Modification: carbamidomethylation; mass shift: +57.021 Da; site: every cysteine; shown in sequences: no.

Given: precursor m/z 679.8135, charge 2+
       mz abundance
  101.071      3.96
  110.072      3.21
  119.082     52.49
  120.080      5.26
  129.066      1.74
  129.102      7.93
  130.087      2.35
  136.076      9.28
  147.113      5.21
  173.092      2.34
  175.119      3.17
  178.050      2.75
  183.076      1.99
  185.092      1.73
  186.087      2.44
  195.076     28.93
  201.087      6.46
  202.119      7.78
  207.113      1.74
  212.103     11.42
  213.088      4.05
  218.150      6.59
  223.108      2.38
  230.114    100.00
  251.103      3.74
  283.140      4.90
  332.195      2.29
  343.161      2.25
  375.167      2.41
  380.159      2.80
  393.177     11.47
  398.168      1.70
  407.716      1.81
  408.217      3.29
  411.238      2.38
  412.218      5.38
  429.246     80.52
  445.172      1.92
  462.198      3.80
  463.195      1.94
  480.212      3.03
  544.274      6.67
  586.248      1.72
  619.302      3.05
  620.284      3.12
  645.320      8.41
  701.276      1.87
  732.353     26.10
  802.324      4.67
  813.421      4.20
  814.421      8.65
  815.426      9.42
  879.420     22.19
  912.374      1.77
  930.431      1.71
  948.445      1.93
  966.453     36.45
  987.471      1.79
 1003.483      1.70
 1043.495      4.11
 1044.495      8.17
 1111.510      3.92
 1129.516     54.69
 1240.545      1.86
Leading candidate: TQYSFSTDPNAK (0.99)
Monoisotopic mass: 1357.6150 Da; Precursor mass error: -1.9 ppm; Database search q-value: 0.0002; Protein: Formate--tetrahydrofolate ligase (fhs, A0A9W6GXH9); Position in protein: 555-566; Measured neutral mass: 1357.612 Da
Identified fragments: Q immonium 101.07, F immonium 120.08, y1-H2O+ 129.10, y1-NH3+ 130.09, Y immonium 136.08, y1+ 147.11, internal NA 186.09, a2+ 202.12, b2-H2O+ 212.10, b2-NH3+ 213.09, y2+ 218.15, internal YS-CO 223.11, b2+ 230.11, internal YS 251.10, internal PNA 283.14, y3+ 332.20, b3-H2O+ 375.17, internal YSF-H2O 380.16, b3+ 393.18, internal YSF 398.17, y4-H2O+ 411.24, y4-NH3+ 412.22, y4+ 429.25, b4-H2O+ 462.20, b4+ 480.21, y5+ 544.27, y11-H2O++ 620.28, y6+ 645.32, y7+ 732.35, y8+ 879.42, b8-H2O+ 912.37, y9-H2O+ 948.45, y9+ 966.45, y10-H2O+ 1111.51, y10+ 1129.52, y11-NH3+ 1240.55

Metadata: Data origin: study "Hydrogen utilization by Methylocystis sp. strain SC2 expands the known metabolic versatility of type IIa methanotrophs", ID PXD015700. The sample under study is from Methylocystis hydrogenophila. Experimental condition: strain: SC2; material: cells. The peptides come from proteins digested with trypsin. Instrument: Q Exactive.